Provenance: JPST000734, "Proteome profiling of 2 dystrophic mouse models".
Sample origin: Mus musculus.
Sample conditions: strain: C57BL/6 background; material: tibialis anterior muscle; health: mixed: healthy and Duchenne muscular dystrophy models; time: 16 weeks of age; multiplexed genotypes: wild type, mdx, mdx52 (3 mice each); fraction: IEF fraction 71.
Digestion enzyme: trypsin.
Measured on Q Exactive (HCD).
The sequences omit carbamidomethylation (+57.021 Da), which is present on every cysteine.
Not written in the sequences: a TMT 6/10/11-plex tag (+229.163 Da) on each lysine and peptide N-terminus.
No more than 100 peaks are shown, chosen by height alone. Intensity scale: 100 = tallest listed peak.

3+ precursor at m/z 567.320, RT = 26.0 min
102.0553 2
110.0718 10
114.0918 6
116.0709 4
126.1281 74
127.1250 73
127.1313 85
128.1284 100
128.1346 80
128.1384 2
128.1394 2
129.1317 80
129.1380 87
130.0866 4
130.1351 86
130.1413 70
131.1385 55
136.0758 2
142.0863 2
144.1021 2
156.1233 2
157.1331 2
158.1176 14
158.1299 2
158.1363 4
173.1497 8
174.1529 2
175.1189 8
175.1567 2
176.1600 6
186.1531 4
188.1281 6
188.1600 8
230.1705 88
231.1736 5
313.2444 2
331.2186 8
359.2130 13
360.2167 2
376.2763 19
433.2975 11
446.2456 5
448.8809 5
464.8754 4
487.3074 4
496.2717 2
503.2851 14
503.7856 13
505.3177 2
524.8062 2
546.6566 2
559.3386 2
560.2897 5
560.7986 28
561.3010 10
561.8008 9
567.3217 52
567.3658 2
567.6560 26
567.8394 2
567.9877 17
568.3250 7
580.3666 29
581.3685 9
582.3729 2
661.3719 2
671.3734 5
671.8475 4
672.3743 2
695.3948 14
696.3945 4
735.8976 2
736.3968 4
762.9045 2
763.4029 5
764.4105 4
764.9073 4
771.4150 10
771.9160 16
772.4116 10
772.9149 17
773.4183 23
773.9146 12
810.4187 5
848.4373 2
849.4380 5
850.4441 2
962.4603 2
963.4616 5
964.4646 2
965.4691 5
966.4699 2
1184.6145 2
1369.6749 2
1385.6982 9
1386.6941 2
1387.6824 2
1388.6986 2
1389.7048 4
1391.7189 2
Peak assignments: 376.2763 y1 +K, 433.2975 y2 +G, 580.3666 y3 +F, 695.3948 y4 +D, 810.4187 y5 +D, 671.3734 y8²⁺ +SSK, 359.2130 b1 +E, 446.2456 b2 +S, 503.2851 b5²⁺ +SKD, 560.7986 b6²⁺ +D, 331.2186 a1, 567.3217 precursor³⁺, 102.0553 E immonium, 230.1705 whole tag, 126.1281 tag reporter, 127.1250 tag reporter, 127.1313 tag reporter, 128.1284 tag reporter, 128.1346 tag reporter, 128.1384 tag reporter, 128.1394 tag reporter, 129.1317 tag reporter, 129.1380 tag reporter, 130.1351 tag reporter, 130.1413 tag reporter, 131.1385 tag reporter, 231.1736 whole tag isotope, 360.2167 b1 isotope, 503.7856 b5²⁺ isotope, 561.3010 b6²⁺ isotope, 561.8008 b6²⁺ 2nd isotope, 567.6560 precursor³⁺ isotope, 567.9877 precursor³⁺ 2nd isotope, 568.3250 precursor³⁺ 3rd isotope, 581.3685 y3 isotope, 582.3729 y3 2nd isotope, 696.3945 y4 isotope
Best hit: ESSKDDFGK - 99%
Bonds covered: 7 of 8
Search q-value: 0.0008
Protein match: Titin (Ttn, A2ASS6)
Location: 26162-26170
Measured neutral mass: 1698.938 Da
Stretches of unproven order: S3-K4